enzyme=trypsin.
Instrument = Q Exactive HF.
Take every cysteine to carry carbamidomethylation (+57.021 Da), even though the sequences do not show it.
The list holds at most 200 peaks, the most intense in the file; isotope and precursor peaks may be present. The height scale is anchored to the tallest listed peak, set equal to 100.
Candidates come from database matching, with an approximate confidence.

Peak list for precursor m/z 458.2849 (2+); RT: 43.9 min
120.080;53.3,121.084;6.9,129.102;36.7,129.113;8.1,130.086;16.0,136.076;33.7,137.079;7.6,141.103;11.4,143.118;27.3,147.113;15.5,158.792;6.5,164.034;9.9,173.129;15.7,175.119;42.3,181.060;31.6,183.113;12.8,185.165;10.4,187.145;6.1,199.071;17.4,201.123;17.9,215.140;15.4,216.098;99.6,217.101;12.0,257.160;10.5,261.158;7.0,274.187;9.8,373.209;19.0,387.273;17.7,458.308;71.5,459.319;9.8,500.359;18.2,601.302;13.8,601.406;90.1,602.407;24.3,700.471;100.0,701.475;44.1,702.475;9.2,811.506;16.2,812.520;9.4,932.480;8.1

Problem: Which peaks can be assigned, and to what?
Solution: 129.113: Imm-R, 173.129: internal VT-CO, 175.119: y1, 183.113: internal VT-H2O, 187.145: internal TL-CO, 199.071: b2-NH3, 201.123: internal VT, 215.140: internal TL, 216.098: b2, 217.101: b2 isotope, 257.160: y2-NH3, 274.187: y2, 387.273: y3, 500.359: y4, 601.406: y5, 602.407: y5 isotope, 700.471: y6, 701.475: y6 isotope, 702.475: y6 2nd isotope, 811.506: y7-NH3

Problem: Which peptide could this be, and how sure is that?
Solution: SQVTLLVR (99%)

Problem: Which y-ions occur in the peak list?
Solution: y1, y2, y3, y4, y5 and y6.

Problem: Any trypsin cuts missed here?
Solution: No missed sites.

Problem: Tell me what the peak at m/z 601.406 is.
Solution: At m/z 601.406: y5, corresponding to the last 5 residues (TLLVR), charge 1+.